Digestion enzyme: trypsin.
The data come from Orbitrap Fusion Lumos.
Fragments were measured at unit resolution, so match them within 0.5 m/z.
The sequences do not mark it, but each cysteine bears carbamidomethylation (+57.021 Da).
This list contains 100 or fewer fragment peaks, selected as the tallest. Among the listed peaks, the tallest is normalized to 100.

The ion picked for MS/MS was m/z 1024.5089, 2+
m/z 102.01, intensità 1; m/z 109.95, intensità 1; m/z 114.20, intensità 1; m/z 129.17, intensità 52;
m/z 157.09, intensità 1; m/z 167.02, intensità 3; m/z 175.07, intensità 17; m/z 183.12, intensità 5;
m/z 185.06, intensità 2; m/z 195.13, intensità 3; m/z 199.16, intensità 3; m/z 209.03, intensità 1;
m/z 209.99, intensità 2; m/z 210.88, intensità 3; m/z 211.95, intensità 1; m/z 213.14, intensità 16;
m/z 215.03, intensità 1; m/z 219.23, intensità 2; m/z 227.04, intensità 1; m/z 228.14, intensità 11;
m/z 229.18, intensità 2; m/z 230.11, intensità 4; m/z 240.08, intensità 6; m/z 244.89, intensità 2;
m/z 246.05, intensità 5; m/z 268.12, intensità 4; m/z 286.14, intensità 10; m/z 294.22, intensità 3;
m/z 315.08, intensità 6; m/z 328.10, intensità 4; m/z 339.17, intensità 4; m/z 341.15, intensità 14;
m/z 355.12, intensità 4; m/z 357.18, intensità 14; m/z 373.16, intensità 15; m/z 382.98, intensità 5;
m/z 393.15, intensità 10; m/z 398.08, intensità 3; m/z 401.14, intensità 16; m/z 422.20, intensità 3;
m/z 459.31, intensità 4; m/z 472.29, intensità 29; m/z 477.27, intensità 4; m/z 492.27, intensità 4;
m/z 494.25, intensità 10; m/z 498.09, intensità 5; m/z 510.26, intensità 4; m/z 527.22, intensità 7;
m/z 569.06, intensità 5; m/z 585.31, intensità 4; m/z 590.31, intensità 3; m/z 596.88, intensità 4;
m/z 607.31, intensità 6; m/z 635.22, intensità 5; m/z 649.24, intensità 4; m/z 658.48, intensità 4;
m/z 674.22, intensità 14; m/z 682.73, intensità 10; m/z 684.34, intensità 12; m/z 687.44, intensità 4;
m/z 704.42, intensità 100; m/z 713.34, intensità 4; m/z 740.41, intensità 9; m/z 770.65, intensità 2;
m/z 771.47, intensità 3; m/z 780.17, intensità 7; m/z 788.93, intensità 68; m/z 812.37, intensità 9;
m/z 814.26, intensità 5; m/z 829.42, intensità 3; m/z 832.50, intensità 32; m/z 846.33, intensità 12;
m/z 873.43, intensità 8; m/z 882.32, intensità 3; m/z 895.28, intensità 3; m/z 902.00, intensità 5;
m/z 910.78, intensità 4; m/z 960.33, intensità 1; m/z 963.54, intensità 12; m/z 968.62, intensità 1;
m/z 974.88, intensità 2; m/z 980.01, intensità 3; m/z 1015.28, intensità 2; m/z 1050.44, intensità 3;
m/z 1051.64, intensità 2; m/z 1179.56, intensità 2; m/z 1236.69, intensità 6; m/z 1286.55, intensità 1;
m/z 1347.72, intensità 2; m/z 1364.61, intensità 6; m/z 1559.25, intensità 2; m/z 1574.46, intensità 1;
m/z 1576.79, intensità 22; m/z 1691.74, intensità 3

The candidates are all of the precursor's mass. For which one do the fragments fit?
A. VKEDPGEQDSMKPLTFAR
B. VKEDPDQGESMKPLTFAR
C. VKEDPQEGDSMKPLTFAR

B.

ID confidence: firm, 99%
Assignments: 704.42 is y6 | 788.93 is y14++ | 832.50 is y7 | 472.29 is b4 | 1576.79 is y14 | 175.07 is y1 | 357.18 is b3 | 684.34 is b6 | 963.54 is y8 | 846.33 is y15++ | 228.14 is b2 | 494.25 is y4 | 682.73 is y12++ | 393.15 is y3 | 740.41 is y13++ | 812.37 is b7 | 1364.61 is y12 | 607.31 is y5 | 1236.69 is y11 | 246.05 is y2 | 687.44 is y6-NH3 | 477.27 is y4-NH3 | 339.17 is b3-H2O | 1050.44 is y9 | 1691.74 is y15 | 1051.64 is y9 iso1 | 157.09 is y1-H2O